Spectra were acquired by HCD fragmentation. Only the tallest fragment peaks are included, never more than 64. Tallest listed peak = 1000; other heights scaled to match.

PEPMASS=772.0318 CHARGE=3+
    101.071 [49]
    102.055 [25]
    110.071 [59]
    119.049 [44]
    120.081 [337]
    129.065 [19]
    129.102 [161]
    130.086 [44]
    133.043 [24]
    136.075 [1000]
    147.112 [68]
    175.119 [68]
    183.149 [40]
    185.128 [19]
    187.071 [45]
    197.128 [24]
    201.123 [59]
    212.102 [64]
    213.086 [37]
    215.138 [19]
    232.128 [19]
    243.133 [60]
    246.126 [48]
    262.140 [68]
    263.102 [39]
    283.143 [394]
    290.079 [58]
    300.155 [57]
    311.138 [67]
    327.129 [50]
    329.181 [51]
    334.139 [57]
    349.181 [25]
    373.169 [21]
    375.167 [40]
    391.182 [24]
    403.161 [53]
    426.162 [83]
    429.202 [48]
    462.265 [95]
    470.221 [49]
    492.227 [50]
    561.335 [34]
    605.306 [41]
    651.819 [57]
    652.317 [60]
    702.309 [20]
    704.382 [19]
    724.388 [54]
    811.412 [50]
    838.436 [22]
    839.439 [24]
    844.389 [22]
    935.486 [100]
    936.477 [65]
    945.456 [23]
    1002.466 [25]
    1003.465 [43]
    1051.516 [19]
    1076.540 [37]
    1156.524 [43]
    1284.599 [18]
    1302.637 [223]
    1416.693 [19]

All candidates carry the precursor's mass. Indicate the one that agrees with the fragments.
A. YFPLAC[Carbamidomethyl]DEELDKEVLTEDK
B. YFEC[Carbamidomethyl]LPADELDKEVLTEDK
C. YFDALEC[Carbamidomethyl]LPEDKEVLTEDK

YFDALEC[Carbamidomethyl]LPEDKEVLTEDK, candidate C. Per candidate, the matched b and y ions number 9 for A, 9 for B and 12 for C.

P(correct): 0.99
Fragment ions: y1 at 147.112; y2 at 262.140; y3 at 391.182; y4 at 492.227; y5 at 605.306; y6 at 704.382; y9 at 1076.540; y11 at 1302.637; y11^2 at 651.819; y17^2 at 1002.466; b2 at 311.138; b3 at 426.162; y1-H2O at 129.102; y1-NH3 at 130.086; y3-H2O at 373.169; y14-NH3^2 at 844.389; a2 at 283.143; internal AL at 185.128; internal DA at 187.071; internal LT-H2O at 197.128; internal LT at 215.138; internal LE at 243.133; internal FD at 263.102; internal EC[Carbamidomethyl] at 290.079; internal DAL at 300.155; internal FDA at 334.139; internal LEC[Carbamidomethyl] at 403.161; internal PEDK at 470.221; immonium E at 102.055; immonium F at 120.081; immonium C(cam) at 133.043; immonium Y at 136.075; y11^2 M+1 at 652.317